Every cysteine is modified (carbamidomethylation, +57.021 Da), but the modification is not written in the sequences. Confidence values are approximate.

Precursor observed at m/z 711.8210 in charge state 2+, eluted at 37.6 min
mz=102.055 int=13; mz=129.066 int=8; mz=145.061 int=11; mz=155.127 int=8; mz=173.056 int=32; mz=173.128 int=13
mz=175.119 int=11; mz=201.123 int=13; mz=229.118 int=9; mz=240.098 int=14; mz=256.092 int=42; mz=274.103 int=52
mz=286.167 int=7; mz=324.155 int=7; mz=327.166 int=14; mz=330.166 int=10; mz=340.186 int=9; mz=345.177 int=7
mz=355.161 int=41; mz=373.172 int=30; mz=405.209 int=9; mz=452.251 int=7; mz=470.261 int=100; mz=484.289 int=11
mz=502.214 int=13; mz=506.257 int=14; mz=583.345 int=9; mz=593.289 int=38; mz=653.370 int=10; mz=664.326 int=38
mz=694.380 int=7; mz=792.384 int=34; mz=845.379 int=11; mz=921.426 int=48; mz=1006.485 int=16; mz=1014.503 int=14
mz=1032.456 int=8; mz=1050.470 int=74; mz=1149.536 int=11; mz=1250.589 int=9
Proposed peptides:
1. (+43.01)-ETVEEQASTTER: high
Mods: carbamylation on the N-terminus
Precursor mass error: +0.3 ppm
Intensity explained: 71%
Measured neutral mass: 1421.627 Da
Stretches of unproven order: T10-E11
Ion assignments: imm(E) = 102.06, a1 = 145.06, b1 = 173.06, int(TV-CO) = 173.13, y1 = 175.12, int(TV) = 201.12, int(VE) = 229.12, b2-H2O = 256.09, b2 = 274.10, y6-NH3 2+ = 324.16, int(TVE) = 330.17, a3 = 345.18, b3-H2O = 355.16, b3 = 373.17, y3 = 405.21, b4 = 502.21, y4 = 506.26, y5 = 593.29, y6 = 664.33, y7 = 792.38, y8 = 921.43, y9-H2O = 1032.46, y9 = 1050.47, y10 = 1149.54, y11 = 1250.59

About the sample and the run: Source species: Homo sapiens. Sample conditions: material: cells; strain: 143B.TK- and its rho0 derivative (mixed); method: SILAC labelling, Q Exactive; silac mix: rho0 cells versus parental 143B.TK- cells. The sample was digested using trypsin. The fragmentation method was HCD.